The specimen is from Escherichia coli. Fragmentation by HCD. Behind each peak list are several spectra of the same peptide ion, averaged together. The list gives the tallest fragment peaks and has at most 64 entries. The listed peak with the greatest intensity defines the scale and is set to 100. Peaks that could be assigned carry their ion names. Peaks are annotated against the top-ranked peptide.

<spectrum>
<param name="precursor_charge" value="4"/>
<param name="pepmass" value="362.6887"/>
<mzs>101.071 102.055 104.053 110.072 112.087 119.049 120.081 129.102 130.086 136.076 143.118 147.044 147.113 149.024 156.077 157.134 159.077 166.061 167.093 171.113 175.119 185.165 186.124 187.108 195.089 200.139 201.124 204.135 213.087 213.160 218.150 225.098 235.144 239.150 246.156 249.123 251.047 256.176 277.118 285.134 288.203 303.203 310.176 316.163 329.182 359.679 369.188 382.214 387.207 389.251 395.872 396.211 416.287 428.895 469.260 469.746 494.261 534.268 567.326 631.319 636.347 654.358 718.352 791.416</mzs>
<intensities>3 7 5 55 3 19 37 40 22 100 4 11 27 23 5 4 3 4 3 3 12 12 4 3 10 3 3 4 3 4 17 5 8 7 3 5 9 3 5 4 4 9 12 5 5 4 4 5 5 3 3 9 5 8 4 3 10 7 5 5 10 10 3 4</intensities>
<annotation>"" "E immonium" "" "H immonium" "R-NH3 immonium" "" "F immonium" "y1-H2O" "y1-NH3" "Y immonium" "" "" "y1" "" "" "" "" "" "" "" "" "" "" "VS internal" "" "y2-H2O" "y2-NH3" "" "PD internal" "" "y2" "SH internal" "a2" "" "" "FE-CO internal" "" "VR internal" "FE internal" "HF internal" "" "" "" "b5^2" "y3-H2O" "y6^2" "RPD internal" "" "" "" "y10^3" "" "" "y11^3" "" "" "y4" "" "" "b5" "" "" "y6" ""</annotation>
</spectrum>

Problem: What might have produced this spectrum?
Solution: YVRPDVSHFEAK
Estimated probability: 0.99

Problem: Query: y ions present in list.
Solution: y1, y2, y4, y6, y10 and y11.

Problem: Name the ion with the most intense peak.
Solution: The peak at m/z 136.076 is Y immonium: the immonium ion of tyrosine.

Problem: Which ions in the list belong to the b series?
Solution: b5.

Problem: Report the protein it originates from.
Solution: Ribosome rescue factor SmrB (smrB, P0A8B2), residues 74 to 85.